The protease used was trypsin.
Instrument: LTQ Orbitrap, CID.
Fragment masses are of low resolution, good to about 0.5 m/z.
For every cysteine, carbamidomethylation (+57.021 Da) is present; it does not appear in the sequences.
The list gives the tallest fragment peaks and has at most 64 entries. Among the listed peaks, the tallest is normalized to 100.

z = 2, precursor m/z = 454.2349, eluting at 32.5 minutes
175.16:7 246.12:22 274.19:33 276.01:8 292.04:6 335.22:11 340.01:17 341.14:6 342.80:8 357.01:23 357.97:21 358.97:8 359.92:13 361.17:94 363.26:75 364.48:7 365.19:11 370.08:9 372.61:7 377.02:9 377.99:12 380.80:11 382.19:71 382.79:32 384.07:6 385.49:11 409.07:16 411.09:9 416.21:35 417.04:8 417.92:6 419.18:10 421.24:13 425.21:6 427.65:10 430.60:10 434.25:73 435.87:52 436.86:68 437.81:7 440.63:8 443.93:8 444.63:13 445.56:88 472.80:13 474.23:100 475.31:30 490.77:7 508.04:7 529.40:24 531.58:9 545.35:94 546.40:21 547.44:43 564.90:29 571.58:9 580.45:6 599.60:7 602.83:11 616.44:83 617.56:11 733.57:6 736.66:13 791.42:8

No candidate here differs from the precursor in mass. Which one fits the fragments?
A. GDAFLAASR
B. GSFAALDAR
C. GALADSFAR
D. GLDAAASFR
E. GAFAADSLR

Answer: B

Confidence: 99%
Peaks accounted for: 175.16 y1, 246.12 y2, 274.19 b3-H2O, 292.04 b3, 361.17 y3, 363.26 b4, 382.19 y7++, 416.21 b5-H2O, 417.04 b5-H2O iso1, 434.25 b5, 445.56 prec-H2O++, 474.23 y4, 475.31 y4 iso1, 529.40 b6-H2O, 545.35 y5, 546.40 y5 iso1, 547.44 b6, 616.44 y6, 617.56 y6 iso1, 733.57 b8